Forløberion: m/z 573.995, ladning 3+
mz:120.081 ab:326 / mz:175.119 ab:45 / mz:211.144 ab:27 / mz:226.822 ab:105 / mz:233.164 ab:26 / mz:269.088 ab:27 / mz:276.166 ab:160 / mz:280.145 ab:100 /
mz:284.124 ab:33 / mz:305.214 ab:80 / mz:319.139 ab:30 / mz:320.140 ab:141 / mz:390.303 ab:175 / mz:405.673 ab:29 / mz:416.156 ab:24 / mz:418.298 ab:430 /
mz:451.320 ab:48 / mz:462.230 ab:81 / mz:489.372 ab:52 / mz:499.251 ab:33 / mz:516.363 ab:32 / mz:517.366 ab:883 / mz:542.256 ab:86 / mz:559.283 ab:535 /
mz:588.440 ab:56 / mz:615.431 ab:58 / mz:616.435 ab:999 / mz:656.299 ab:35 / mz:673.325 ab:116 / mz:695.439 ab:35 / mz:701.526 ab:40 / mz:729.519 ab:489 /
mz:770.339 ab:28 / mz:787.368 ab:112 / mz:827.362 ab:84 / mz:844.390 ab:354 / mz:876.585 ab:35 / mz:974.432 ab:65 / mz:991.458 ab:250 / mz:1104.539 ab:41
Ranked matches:
1) (tmtpro)-LVVLFGNNPGETR, almost certain
Mods: a TMTpro tag on the N-terminus; Molecular formula: C71[13C]7H127N19[15N]2O22; Calculated mass: 1718.9640 Da; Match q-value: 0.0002; Measured neutral mass: 1718.963 Da
Ion assignments:
* 120.081 = immonium F
* 175.119 = y1
* 276.166 = y2
* 280.145 = y5++
* 284.124 = internal PGE
* 305.214 = intact tag
* 319.139 = internal FGN
* 390.303 = a1
* 418.298 = b1
* 462.230 = y4
* 489.372 = a2
* 517.366 = b2
* 542.256 = y5-NH3
* 559.283 = y5
* 588.440 = a3
* 616.435 = b3
* 656.299 = y6-NH3
* 673.325 = y6
* 701.526 = a4
* 729.519 = b4
* 770.339 = y7-NH3
* 787.368 = y7
* 827.362 = y8-NH3
* 844.390 = y8
* 876.585 = b5
* 974.432 = y9-NH3
* 991.458 = y9
* 1104.539 = y10

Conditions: Digestion protease: trypsin. Note that the instrument was Orbitrap Fusion Lumos.